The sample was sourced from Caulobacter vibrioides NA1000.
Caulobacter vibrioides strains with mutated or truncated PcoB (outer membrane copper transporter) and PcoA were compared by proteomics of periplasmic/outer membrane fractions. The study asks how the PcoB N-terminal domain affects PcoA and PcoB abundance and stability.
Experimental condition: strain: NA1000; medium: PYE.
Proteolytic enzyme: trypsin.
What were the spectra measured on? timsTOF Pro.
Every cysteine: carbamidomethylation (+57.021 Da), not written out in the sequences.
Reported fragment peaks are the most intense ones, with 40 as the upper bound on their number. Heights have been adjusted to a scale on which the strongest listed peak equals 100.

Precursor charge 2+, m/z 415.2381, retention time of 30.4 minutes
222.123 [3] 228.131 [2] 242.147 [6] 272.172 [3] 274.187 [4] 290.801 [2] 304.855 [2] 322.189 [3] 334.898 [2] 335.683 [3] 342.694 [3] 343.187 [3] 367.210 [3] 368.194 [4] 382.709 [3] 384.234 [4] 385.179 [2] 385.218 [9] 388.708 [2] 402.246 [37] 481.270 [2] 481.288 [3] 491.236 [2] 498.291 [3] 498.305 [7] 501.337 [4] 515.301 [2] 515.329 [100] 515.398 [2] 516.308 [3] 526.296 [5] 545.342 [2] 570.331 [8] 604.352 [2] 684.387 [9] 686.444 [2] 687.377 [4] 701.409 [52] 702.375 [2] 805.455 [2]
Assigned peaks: 274.187: y2, 402.246: y3, 515.329: y4, 701.409: y5, 384.234: y3-18, 385.218: y3-17, 498.305: y4-17, 684.387: y5-17, 342.694: y5-17^2
Interpretation: GAWLQVR
Estimated confidence: firm
Chemical formula: C38H60N12O9
Calculated mass: 828.4606 Da
Mass error: +1.2 ppm
Backbone bonds with an ion: 4 of 6
Protein match: Histidinol-phosphatase (CCNA_02335, A0A0H3CA67)
Taxon: Caulobacter vibrioides
Order not fixed by the main ion series: G1-A2, V6-R7